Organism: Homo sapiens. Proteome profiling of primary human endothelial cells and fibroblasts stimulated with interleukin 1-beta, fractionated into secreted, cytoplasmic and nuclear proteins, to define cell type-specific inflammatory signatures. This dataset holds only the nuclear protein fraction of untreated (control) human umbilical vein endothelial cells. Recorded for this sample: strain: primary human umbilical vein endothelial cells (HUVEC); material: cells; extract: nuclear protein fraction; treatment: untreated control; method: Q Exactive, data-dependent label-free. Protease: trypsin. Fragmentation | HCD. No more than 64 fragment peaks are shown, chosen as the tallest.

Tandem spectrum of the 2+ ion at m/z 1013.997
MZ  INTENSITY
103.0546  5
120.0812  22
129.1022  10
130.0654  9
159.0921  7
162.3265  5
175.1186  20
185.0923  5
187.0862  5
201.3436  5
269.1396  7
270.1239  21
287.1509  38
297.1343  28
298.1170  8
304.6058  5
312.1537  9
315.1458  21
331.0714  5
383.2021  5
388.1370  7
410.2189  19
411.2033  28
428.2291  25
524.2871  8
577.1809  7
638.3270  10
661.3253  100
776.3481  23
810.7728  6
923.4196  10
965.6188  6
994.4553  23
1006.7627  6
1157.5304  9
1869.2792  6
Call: QWLIDTLYAFN(+0.98)SGNVER (prob. 98%)
Molecular formula: C92H135N23O29
Calculated mass: 2025.9796 Da
Share of listed intensity explained: 75%
Protein's organism: Homo sapiens
Neutral mass: 2025.979 Da
Ions assigned: 661.3253 is y6; 287.1509 is a2; 297.1343 is b2-H2O; 411.2033 is b3-NH3; 428.2291 is b3; 994.4553 is y9; 776.3481 is y7; 120.0812 is F immonium; 315.1458 is b2; 175.1186 is y1; 410.2189 is b3-H2O; 923.4196 is y8; 638.3270 is b5-H2O; 1157.5304 is y10; 524.2871 is b4-NH3; 298.1170 is b2-NH3; 159.0921 is W immonium